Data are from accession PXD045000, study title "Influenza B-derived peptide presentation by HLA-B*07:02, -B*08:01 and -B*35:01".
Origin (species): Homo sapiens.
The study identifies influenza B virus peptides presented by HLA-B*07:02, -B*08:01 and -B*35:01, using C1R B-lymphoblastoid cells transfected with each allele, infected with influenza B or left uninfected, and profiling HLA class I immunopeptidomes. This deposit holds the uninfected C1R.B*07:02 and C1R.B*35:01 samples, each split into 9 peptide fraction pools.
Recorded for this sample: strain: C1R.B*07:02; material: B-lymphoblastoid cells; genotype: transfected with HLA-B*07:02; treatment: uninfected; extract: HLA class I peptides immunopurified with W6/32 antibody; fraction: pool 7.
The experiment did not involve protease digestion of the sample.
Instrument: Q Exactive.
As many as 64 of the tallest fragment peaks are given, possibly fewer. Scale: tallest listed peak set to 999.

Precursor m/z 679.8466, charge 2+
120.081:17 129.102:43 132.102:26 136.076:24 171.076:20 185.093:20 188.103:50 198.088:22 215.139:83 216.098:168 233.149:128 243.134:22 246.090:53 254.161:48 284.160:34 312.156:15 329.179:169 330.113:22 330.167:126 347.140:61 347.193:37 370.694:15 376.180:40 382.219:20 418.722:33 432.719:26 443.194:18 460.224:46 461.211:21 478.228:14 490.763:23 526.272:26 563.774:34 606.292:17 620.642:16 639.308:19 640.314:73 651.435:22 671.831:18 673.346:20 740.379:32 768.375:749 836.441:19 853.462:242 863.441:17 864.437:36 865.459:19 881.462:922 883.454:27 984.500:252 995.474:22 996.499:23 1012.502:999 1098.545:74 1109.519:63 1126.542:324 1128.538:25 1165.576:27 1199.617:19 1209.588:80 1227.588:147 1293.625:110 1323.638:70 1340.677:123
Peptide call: RPQGSNQLMNTL 99%
Formula: C55H95N19O19S
Error: +1.0 ppm
Intensity explained: 85%
Protein: ELL-associated factor 1 (EAF1, Q96JC9)
Neutral mass: 1357.679 Da
Marked peaks:
120.081 17 none
129.102 43 none
132.102 26 y1
136.076 24 none
171.076 20 none
185.093 20 none
188.103 50 int(NT-28)
198.088 22 int(NT-18)
215.139 83 y2-18
216.098 168 int(NT)
233.149 128 y2
243.134 22 none
246.090 53 int(MN)
254.161 48 b2
284.160 34 none
312.156 15 none
329.179 169 y3-18
330.113 22 none
330.167 126 y3-17
347.140 61 int(MNT)
347.193 37 y3
370.694 15 none
376.180 40 b7-17(2+)
382.219 20 b3
418.722 33 none
432.719 26 b8-17(2+)
443.194 18 none
460.224 46 y4-18
461.211 21 none
478.228 14 y4
490.763 23 none
526.272 26 b5
563.774 34 b10(2+)
606.292 17 none
620.642 16 none
639.308 19 none
640.314 73 b6
651.435 22 none
671.831 18 none
673.346 20 none
740.379 32 a7
768.375 749 b7
836.441 19 none
853.462 242 a8
863.441 17 b8-18
864.437 36 b8-17
865.459 19 none
881.462 922 b8
883.454 27 none
984.500 252 a9
995.474 22 b9-17
996.499 23 none
1012.502 999 b9
1098.545 74 a10
1109.519 63 b10-17
1126.542 324 b10
1128.538 25 none
1165.576 27 none
1199.617 19 none
1209.588 80 b11-18
1227.588 147 b11
1293.625 110 none
1323.638 70 none
1340.677 123 none